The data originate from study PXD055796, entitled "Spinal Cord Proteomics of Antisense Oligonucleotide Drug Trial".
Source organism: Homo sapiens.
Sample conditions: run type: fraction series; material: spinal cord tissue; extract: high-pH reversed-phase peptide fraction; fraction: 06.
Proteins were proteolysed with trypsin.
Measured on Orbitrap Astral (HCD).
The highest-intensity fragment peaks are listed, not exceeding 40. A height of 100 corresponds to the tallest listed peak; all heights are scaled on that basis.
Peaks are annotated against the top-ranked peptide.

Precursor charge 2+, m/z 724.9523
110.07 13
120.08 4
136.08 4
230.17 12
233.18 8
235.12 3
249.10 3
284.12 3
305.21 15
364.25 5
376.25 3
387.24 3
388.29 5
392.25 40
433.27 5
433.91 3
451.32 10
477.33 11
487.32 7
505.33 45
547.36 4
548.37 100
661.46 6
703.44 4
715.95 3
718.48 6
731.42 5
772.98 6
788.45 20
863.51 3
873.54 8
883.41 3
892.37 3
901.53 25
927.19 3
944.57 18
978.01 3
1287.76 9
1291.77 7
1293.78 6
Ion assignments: 451.32 y1 | 548.37 y2 | 661.46 y3 | 718.48 y4 | 944.57 y6 | 392.25 b1 | 505.33 b2 | 731.42 b4 | 788.45 b5 | 901.53 b6 | 487.32 b2-H2O | 364.25 a1 | 477.33 a2 | 703.44 a4 | 873.54 a6 | 284.12 PEG internal | 305.21 whole tag
Assignment: [TMTpro]-SLPEGLPK[TMTpro] 0.99
Mods: a TMTpro tag on the N-terminus and a TMTpro tag on K8 | Mass error: +0.3 ppm | Backbone bonds with an ion: 6 of 7 | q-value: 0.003 | Source protein: Neurofilament heavy polypeptide (NEFH, P12036) | Location: 421-428 | Protein's organism: Homo sapiens | Measured neutral mass: 1447.890 Da | Peptide ends: one end was not made by the enzyme